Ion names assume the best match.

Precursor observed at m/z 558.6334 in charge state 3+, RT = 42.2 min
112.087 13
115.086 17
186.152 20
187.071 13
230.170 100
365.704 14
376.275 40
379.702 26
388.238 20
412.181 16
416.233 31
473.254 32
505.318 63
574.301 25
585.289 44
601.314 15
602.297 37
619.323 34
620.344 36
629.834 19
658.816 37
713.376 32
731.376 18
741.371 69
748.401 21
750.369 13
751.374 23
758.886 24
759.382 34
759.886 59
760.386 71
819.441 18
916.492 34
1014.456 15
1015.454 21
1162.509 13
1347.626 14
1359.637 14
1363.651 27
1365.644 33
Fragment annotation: y1 = 376.275, y2 = 505.318, y3 = 620.344, y4 = 748.401, y5 = 819.441, y6 = 916.492, y9 2+ = 629.834, b2 = 416.233, b3 = 473.254, b4 = 602.297, b5 2+ = 379.702, b9 2+ = 585.289, y4-NH3 = 731.376, b5-NH3 = 741.371, a2 = 388.238, a4 = 574.301, EG internal = 187.071, PAQN[+0.9840] internal = 412.181, immonium R-NH3 = 112.087, tag ion = 230.170
Possible identities: {"[+229.1629]-GEGERPAQN[+0.9840]EK[+229.1629]": "99%"}
Mods: a TMT 6/10/11-plex tag on the N-terminus, deamidation on N9 and a TMT 6/10/11-plex tag on K11; Elemental formula: C64[13C]8H118N18[15N]2O25; Calculated monoisotopic mass: 1672.8786 Da; Mass error: -0.1 ppm; Matched intensity: 56%; Cleavages seen: 9 of 10; Taxon: Homo sapiens; Precursor neutral mass: 1672.878 Da; Residues the ladder does not order: G1-E2

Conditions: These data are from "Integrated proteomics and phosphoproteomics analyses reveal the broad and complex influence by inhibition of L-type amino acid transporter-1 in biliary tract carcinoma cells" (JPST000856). The sample was taken from Homo sapiens. Sample details: strain: KKU-055; material: biliary tract cancer cells; extract: whole proteome. Cleavage enzyme: trypsin. Recorded on Q Exactive.